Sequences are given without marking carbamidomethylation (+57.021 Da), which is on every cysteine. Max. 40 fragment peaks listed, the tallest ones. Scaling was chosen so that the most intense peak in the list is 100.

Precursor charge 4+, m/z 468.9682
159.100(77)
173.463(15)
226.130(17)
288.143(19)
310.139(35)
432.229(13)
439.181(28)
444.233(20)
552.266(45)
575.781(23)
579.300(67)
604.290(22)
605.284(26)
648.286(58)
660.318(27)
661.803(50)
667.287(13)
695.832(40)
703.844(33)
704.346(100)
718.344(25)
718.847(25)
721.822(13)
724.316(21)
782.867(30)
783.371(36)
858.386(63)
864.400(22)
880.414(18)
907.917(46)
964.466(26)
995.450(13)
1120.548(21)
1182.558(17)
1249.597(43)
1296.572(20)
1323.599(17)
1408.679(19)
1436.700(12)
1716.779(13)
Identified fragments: [(159.100, "z1"), (310.139, "c2"), (432.229, "z4"), (439.181, "c3"), (552.266, "c4"), (575.781, "z9++"), (579.300, "z5"), (604.290, "z10++"), (648.286, "c10++"), (661.803, "z11++"), (667.287, "c5"), (718.344, "z12++"), (718.847, "z12++ isotope"), (721.822, "c11++"), (724.316, "c6"), (782.867, "z13++"), (783.371, "z13++ isotope"), (858.386, "c14++"), (864.400, "z14++"), (880.414, "c7"), (995.450, "c8"), (1323.599, "z11+H"), (1436.700, "z12+H")]
Peptide matches: {"EYEIDGRDYHFVSSR": "99%"}
Modified residues: none | Molecular formula: C82H117N23O28 | Monoisotopic mass: 1871.8438 Da | Explained intensity: 59% | Cleavages seen: 11 of 14 | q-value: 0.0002 | Organism: Mus musculus | Observed mass: 1871.844 Da | Residues the ladder does not order: Y9-H10, V12-S14

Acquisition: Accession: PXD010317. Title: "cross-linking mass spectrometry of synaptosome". Species of origin: Mus musculus. Conditions of this sample: run type: fraction series; strain: C57BL/6; material: hippocampus; extract: synaptosome fraction; treatment: DSSO cross-linking; fraction: SCX fraction 19. Digestion was done with trypsin. Instrument: LTQ Orbitrap Elite, ETD.